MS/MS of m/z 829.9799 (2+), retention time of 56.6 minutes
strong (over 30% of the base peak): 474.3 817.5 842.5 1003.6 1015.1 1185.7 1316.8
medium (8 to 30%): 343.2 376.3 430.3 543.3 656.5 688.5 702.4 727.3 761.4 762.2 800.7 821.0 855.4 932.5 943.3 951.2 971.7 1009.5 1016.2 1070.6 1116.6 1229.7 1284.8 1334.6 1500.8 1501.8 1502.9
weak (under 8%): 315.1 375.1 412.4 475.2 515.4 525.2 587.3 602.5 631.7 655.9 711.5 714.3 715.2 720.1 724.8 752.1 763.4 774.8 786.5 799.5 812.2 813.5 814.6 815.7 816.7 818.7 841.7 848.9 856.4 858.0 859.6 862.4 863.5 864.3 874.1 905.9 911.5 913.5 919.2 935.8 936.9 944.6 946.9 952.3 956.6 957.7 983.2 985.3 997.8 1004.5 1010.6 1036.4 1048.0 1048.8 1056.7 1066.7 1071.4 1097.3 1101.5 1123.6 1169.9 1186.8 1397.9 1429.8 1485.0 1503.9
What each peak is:
y3 375.1
y4 474.3
y6 688.5
y7 817.5
y8 932.5
y9 1003.6
y10 1116.6
y11 1229.7
y12 1316.8
b1 343.2
b2 430.3
b3 543.3
b4 656.5
b5 727.3
b6 842.5
b7 971.7
b8 1070.6
b9 1185.7
b10 1284.8
b11 1397.9
b12 1485.0
y7-H2O 799.5
b2-H2O 412.4
a1 315.1
a3 515.4
p-H2O 2+ 821.0
y4 iso1 475.2
y7 iso1 818.7
y9 iso1 1004.5
b9 iso1 1186.8
First choice: [TMT6plex]-LSLLADEVDVLSR
Match confidence: near certain
Next best: -
Mods: a TMT 6/10/11-plex tag on the N-terminus; Chemical formula: C70[13C]4H128N17[15N]O24; Calculated mass: 1657.9453 Da; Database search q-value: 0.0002; From protein: Myotubularin-related protein 10 (MTMR10, Q9NXD2); Protein positions: 682-694; Organism: Homo sapiens; Precursor neutral mass: 1657.945 Da; Residues the ladder does not order: none

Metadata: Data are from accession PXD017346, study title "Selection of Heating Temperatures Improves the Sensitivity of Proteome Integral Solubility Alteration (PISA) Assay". The sample analysed here came from Homo sapiens. Conditions of this sample: material: cell line lysate. Digestion enzyme: trypsin. Setup: Orbitrap Fusion, CID. Fragments were measured at unit resolution, so match them within 0.5 m/z.